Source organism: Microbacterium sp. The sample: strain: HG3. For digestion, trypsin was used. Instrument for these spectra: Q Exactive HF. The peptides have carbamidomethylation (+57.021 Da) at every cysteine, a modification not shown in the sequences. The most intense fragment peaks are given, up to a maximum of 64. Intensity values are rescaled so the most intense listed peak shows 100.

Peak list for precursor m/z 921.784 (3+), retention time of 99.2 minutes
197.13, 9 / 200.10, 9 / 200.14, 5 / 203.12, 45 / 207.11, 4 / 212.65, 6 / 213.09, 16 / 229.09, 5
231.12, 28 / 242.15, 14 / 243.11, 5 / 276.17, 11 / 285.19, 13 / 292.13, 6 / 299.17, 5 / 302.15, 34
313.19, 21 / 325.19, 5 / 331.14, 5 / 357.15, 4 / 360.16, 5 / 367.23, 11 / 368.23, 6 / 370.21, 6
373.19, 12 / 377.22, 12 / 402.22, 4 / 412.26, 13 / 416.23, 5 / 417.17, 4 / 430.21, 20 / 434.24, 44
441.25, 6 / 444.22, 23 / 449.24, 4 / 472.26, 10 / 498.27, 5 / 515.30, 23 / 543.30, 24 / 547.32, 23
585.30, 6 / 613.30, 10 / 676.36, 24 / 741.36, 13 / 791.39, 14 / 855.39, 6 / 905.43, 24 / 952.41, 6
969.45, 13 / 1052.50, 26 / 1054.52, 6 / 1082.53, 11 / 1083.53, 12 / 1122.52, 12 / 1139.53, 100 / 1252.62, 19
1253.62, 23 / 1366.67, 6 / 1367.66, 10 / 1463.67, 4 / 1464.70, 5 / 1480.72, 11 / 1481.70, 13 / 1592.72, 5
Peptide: MVAAGLPDFGPVQNNISFNDEIGTTR - 99%
Modified residues: none; Theoretical neutral mass: 2762.3334 Da; Intensity explained: 73%; Bond coverage: 17 of 25
Interpreted peaks:
197.13 internal PV
200.10 internal AAG
203.12 a_2+
213.09 internal PD
229.09 internal NN
231.12 b_2+
242.15 internal VAA
243.11 internal QN
276.17 y_2+
302.15 b_3+
313.19 internal AAGL
325.19 internal PVQ
357.15 internal QNN
360.16 internal PDF
373.19 b_4+
377.22 y_3+
402.22 a_5+
416.23 y_4-H2O+
417.17 internal PDFG
430.21 b_5+
434.24 y_4+
515.30 a_6+
543.30 b_6+
547.32 y_5+
676.36 y_6+
791.39 y_7+
905.43 y_8+
1052.50 y_9+
1122.52 y_10-NH3+
1139.53 y_10+
1252.62 y_11+
1253.62 y_11+ M+1
1366.67 y_12+
1463.67 y_13-NH3+
1480.72 y_13+